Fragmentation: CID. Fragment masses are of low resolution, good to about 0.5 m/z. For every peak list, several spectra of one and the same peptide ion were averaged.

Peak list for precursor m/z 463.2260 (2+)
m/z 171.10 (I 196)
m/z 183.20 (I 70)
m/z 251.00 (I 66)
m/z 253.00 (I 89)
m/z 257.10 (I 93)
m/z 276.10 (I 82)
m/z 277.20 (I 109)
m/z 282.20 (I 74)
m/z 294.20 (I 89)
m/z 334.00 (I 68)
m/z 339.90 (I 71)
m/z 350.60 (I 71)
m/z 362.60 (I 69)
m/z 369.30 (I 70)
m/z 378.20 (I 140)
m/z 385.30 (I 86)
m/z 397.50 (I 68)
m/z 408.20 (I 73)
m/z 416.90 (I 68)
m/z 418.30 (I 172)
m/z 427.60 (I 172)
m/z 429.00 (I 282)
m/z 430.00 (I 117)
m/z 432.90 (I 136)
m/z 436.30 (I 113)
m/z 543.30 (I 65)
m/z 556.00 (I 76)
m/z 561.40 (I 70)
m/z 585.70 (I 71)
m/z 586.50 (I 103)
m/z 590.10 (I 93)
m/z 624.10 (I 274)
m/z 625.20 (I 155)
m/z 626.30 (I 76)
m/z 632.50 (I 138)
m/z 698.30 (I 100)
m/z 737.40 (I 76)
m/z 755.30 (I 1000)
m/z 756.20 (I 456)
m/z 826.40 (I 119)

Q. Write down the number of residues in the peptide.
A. Length: 8 residues.

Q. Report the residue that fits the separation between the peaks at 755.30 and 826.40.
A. The spacing comes out at 71.10. That corresponds to alanine (A), residue mass 71.04.

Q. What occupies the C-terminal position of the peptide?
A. K, lysine.

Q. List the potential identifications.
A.
- VAMSNFEK 98%

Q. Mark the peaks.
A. y(6) = 755.30, y(6) iso1 = 756.20, b(2) = 171.10, y(6)^2 = 378.20, y(7) = 826.40, y(2) = 276.10, y(6)-H2O = 737.40

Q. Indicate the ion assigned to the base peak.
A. At m/z 755.30: y(6), corresponding to the last 6 residues (MSNFEK), charge 1+.